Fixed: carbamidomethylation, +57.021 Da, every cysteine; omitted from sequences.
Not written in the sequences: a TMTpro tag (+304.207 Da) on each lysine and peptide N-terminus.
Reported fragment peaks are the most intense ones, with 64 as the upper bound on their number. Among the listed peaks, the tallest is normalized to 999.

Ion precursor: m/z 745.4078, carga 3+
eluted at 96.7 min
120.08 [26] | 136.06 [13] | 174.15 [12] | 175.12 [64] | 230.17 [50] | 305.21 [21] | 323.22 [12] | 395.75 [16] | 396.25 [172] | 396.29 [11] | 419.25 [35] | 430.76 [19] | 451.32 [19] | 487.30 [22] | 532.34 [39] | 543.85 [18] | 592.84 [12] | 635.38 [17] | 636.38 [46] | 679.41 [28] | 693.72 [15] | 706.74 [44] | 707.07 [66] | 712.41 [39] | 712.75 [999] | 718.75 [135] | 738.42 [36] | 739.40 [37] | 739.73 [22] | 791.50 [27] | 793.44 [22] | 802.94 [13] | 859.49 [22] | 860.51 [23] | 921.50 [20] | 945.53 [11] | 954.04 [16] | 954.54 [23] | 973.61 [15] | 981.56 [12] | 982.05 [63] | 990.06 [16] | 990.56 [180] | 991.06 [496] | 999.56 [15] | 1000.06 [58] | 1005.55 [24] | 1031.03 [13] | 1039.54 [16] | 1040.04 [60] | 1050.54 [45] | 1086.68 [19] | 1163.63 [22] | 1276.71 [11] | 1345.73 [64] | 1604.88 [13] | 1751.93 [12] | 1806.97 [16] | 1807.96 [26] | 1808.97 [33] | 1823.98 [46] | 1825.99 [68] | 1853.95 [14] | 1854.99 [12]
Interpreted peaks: imm F at 120.08 | y1 at 175.12 | cleaved tag at 305.21 | y4++ at 396.25 | b1 at 419.25 | y5-H3PO4++ at 430.76 | y6-H3PO4++ at 487.30 | b2 at 532.34 | y7-H3PO4++ at 543.85 | y7++ at 592.84 | b3 at 679.41 | p-H3PO4+++ at 712.75 | p-H2O+++ at 739.40 | p-NH3+++ at 739.73 | y4 at 791.50 | b4 at 793.44 | y11-H3PO4++ at 802.94 | y12-H3PO4++ at 859.49 | y5-H3PO4 at 860.51 | b5 at 921.50 | y6-H3PO4 at 973.61 | b12-H3PO4++ at 981.56 | b6 at 1050.54 | y7-H3PO4 at 1086.68 | b7 at 1163.63 | b8 at 1276.71 | b9-H3PO4 at 1345.73 | y11-H3PO4 at 1604.88
Candidates:
1. NLFNQELLS[Phospho]PSKR (confidence 99%)
PTMs: phosphorylation on S9
Molecular formula: C84[13C]14H163N22[15N]4O30P
Calculated mass: 2233.2117 Da
Share of listed intensity explained: 51%
Cleavages seen: 10 of 12
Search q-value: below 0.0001
Source protein: Treslin (TICRR, Q7Z2Z1)
Residues: 915-927
Taxon: Homo sapiens
Observed mass: 2233.202 Da
Order not fixed by the main ion series: P10-K12

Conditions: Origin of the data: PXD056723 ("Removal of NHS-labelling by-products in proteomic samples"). Species in the dataset: Homo sapiens and Bos taurus. Sample details: strain: Expi293; material: cell line tryptic peptides; treatment: pooled quench conditions; extract: phosphopeptide enriched (Zr IMAC); pooled channels: Tris, hydroxylamine, methylamine quench. Protease: trypsin. The mass spectrometer used was Orbitrap Ascend, with HCD as the fragmentation method.